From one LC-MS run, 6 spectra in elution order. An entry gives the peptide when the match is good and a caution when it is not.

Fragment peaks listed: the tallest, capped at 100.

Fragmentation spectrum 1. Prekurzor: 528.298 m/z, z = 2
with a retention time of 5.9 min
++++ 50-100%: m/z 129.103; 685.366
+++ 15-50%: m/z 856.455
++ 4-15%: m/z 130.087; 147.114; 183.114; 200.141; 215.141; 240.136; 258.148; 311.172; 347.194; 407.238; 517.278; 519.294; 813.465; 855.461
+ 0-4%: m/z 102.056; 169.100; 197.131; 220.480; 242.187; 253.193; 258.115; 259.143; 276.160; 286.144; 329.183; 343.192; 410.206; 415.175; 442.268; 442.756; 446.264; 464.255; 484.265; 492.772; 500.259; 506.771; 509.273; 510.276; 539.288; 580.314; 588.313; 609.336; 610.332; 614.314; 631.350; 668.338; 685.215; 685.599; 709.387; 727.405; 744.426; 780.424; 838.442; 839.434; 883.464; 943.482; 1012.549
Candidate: AKELN(-nh3)AVAEK [possible]
Identified fragments:
- E immonium, 102.056
- y1-18, 129.103
- y1-17, 130.087
- y1, 147.114
- b2-17, 183.114
- b2, 200.141
- y2-18, 258.148
- y2, 276.160
- b3-18, 311.172
- b3, 329.183
- y3, 347.194
- b4, 442.268
- y4, 446.264
- y9-17(2+), 484.265
- y9(2+), 492.772
- p-18(2+), 519.294
- b5, 539.288
- b6, 610.332
- y6, 614.314
- b7, 709.387
- y7, 727.405
- b8, 780.424
- y8-18, 838.442
- y8-17, 839.434
- y8, 856.455

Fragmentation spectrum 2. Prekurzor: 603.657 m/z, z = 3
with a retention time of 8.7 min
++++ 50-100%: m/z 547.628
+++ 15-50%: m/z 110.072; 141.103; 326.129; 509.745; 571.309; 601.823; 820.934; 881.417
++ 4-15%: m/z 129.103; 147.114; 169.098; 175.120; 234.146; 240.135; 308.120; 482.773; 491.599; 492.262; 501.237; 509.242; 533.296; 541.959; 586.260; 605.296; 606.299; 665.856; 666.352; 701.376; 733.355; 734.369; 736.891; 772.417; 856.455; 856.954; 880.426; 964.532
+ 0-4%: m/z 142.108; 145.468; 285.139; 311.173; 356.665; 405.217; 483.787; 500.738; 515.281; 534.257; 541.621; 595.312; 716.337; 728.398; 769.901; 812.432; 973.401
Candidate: PAPAAAQHTPAPAARPER [confident]
Intensity explained: 60% | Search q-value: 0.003 | From protein: Flagellar biosynthesis protein FlhF (DEACI_0254, A0A8S0WHW0) | Organism: Acididesulfobacillus acetoxydans
Identified fragments:
- H immonium, 110.072
- a2, 141.103
- a2 M+1, 142.108
- b2, 169.098
- y1, 175.120
- int. APA, 240.135
- int. APAA, 311.173
- y9(2+), 482.773
- y15(3+), 515.281
- y10(2+), 533.296
- y16(3+), 547.628
- y17(3+), 571.309
- y11(2+), 601.823
- y12(2+), 665.856
- y12(2+) M+1, 666.352
- y13(2+), 701.376
- y14(2+), 736.891
- y15(2+), 772.417
- y16-17(2+), 812.432
- y16(2+), 820.934
- y17(2+), 856.455
- y17(2+) M+1, 856.954
- y9, 964.532

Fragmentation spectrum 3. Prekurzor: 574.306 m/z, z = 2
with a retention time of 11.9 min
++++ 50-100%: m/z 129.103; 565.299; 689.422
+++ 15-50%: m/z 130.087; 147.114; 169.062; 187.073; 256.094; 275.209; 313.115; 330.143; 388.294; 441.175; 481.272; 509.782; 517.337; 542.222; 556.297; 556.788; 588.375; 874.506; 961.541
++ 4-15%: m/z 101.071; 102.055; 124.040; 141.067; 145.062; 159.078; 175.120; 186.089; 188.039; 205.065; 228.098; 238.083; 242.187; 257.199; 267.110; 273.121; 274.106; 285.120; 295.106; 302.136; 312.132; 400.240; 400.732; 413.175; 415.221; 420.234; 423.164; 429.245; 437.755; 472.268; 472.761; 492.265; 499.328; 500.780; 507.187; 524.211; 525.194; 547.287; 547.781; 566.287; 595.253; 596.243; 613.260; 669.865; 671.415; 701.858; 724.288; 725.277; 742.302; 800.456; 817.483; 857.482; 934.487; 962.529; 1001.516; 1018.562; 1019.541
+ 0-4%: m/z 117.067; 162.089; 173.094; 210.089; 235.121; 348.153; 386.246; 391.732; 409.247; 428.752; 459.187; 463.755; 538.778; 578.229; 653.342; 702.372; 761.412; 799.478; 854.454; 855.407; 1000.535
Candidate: EGSGQTAEIKK [confident]
Intensity explained: 73% | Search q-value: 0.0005 | From protein: Chaperonin GroEL (groEL, A0A8S0XW11) | Organism: Acididesulfobacillus acetoxydans
Identified fragments:
- Q immonium, 101.071
- a1, 102.055
- int. GS-28, 117.067
- y1-18, 129.103
- y1-17, 130.087
- int. GS, 145.062
- y1, 147.114
- a2, 159.078
- b2-18, 169.062
- int. TA, 173.094
- int. GQ, 186.089
- b2, 187.073
- int. IK, 242.187
- b3-18, 256.094
- y2-18, 257.199
- int. SGQ, 273.121
- b3, 274.106
- y2, 275.209
- int. TAE, 302.136
- b4-18, 313.115
- int. GSGQ, 330.143
- y3, 388.294
- y7-18(2+), 400.240
- y7-17(2+), 400.732
- y7(2+), 409.247
- int. TAEI, 415.221
- y8-18(2+), 428.752
- y8-17(2+), 429.245
- y8(2+), 437.755
- b5-18, 441.175
- b5, 459.187
- y9-18(2+), 472.268
- y9-17(2+), 472.761
- y9(2+), 481.272
- y4-18, 499.328
- y10-18(2+), 500.780
- y10(2+), 509.782
- y4, 517.337
- b6-18, 542.222
- p-18(2+), 565.299
- y5, 588.375
- b7-18, 613.260
- y6-18, 671.415
- y6, 689.422
- b8-18, 742.302
- y7-18, 799.478
- y7-17, 800.456
- y7, 817.483
- y8-17, 857.482
- y8, 874.506
- y9, 961.541
- y10, 1018.562

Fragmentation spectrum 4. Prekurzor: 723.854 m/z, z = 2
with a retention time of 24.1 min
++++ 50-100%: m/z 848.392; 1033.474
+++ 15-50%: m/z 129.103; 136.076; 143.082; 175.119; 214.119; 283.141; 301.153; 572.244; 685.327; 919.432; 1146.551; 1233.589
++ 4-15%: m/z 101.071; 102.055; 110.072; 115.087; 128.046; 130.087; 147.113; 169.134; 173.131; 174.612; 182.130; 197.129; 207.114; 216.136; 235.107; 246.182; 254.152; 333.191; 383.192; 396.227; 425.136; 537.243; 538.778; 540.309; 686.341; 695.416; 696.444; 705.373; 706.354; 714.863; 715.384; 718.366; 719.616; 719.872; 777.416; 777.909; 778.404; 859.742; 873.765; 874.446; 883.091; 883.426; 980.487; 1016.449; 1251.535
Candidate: AAASINAYLNGEN(-nh3)R [possible]; else AAASINAYLN(-nh3)GENR [unlikely]
Localization is not certain.
Identified fragments (first sequence):
- E immonium, 102.055
- a2, 115.087
- Y immonium, 136.076
- b2, 143.082
- y1, 175.119
- int. AY-28, 207.114
- b3, 214.119
- int. AY, 235.107
- b4-18, 283.141
- b4, 301.153
- b5-18, 396.227
- y5, 572.244
- y6, 685.327
- y7, 848.392
- y8, 919.432
- y9-17, 1016.449
- y9, 1033.474
- y10, 1146.551
- y11, 1233.589

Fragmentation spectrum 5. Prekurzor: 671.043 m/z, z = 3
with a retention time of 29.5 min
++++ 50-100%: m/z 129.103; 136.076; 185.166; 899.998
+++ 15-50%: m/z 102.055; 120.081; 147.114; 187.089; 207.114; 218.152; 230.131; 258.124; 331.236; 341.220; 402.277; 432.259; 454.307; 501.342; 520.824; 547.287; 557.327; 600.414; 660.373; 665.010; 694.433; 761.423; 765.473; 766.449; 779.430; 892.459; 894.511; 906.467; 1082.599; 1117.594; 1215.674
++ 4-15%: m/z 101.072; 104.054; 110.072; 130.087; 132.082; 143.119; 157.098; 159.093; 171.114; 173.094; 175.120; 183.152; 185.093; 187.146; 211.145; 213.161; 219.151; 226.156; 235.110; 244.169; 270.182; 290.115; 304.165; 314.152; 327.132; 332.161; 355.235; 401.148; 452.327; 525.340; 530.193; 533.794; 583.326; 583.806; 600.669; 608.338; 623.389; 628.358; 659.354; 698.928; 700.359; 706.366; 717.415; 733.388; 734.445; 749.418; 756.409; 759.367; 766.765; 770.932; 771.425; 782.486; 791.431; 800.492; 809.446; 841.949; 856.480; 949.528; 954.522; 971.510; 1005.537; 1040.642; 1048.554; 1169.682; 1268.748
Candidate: KPLLGNAAEGN(-nh3)YEAVVALAK [possible]
Identified fragments:
- E immonium, 102.055
- y1-18, 129.103
- y1-17, 130.087
- Y immonium, 136.076
- y1, 147.114
- y2, 218.152
- b2, 226.156
- int. AVV, 270.182
- y3, 331.236
- int. AVVA, 341.220
- int. VALA, 355.235
- y4, 402.277
- b4, 452.327
- y5, 501.342
- y6, 600.414
- b6, 623.389
- y13(2+), 659.354
- b7, 694.433
- b8, 765.473
- y8-18, 782.486
- y8, 800.492
- b9, 894.511
- b11, 1048.554
- y11, 1117.594

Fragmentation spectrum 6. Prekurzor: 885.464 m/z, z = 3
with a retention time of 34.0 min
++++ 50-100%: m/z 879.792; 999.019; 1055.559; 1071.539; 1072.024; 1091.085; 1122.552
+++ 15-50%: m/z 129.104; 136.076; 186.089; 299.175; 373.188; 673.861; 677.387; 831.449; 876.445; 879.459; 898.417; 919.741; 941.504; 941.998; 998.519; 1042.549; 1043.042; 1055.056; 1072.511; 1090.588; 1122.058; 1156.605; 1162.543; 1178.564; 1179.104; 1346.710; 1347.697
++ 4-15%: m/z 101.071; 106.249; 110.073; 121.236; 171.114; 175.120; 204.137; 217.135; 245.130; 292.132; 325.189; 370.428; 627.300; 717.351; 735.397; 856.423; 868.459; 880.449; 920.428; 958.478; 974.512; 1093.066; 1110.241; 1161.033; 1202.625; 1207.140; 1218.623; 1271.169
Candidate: LGATMALN(deam)GLQDDLRPAVLNATENR [unlikely]; else LGATMALNGLQDDLRPAVLNATEN(deam)R [unlikely]; else LGATMALNGLQDDLRPAVLN(deam)ATENR [unlikely]; else LGATMALNGLQ(deam)DDLRPAVLNATENR [unlikely]
Localization is not certain.
Identified fragments (first sequence):
- Q immonium, 101.071
- b2, 171.114
- y1, 175.120
- int. GLQ, 299.175
- b4-18, 325.189
- y12(2+), 677.387
- p-18(3+), 879.459
- p-17(3+), 879.792
- y17(2+), 941.504
- y17(2+) M+1, 941.998
- y18(2+), 999.019
- y19(2+), 1055.559
- b11, 1071.539
- y20(2+), 1091.085
- y21(2+), 1156.605
- y22(2+), 1207.140
- y24(2+), 1271.169

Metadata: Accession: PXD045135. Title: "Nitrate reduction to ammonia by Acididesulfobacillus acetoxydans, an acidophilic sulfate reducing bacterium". In terms of species, the sample is from Acididesulfobacillus acetoxydans. Sample details: strain: DSM 29876; material: cells; medium: anoxic basal medium with glycerol and yeast extract; time: mid-exponential phase; treatment: sulfate as electron acceptor (20 mM sulfate). Proteins were digested with trypsin. Spectra from Orbitrap Exploris 480, fragmentation method HCD.